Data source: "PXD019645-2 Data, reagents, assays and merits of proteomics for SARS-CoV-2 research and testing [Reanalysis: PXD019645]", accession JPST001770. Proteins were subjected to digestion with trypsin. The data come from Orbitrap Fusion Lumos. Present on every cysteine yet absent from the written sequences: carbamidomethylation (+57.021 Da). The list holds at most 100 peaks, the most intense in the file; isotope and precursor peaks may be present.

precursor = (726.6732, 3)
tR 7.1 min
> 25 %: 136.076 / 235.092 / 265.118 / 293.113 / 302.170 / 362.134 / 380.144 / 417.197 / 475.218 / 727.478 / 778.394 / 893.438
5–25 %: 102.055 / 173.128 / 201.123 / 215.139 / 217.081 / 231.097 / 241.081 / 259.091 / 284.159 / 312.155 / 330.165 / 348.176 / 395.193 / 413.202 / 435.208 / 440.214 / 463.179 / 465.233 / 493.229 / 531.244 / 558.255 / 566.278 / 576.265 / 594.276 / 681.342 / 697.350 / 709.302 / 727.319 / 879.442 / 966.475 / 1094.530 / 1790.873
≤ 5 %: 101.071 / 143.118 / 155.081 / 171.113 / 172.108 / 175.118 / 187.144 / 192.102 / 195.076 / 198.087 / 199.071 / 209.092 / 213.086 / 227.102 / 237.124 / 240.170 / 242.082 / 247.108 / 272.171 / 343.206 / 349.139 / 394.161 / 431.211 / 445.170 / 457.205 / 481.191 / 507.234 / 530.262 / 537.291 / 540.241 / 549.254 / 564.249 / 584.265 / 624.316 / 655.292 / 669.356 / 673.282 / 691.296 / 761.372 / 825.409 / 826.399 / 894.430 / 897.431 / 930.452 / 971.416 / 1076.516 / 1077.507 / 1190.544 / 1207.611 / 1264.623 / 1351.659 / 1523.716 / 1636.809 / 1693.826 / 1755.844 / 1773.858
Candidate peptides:
- EEEPGLGDSGIQSTPGSGHAPR | 0.99
Chemical formula: C89H140N28O36
Calculated mass: 2176.9985 Da
Precursor error: -0.3 ppm
Intensity explained: 20%
Annotation:
imm(Q)	101.071
a1	102.055
y3^2+	172.108
y1	175.118
a2	231.097
b2-H2O	241.081
b2	259.091
y2	272.171
y3	343.206
int. PGLGD	440.214
int. PGSGHA	507.234
y5	537.291
y6	624.316
b6	655.292
y7	681.342
y8-NH3	761.372
y8	778.394
y9	879.442
y10	966.475
y11-H2O	1076.516
y11	1094.530
y12	1207.611
y14	1351.659
y16	1523.716
y17	1636.809
y18	1693.826
y19-NH3	1773.858
y19	1790.873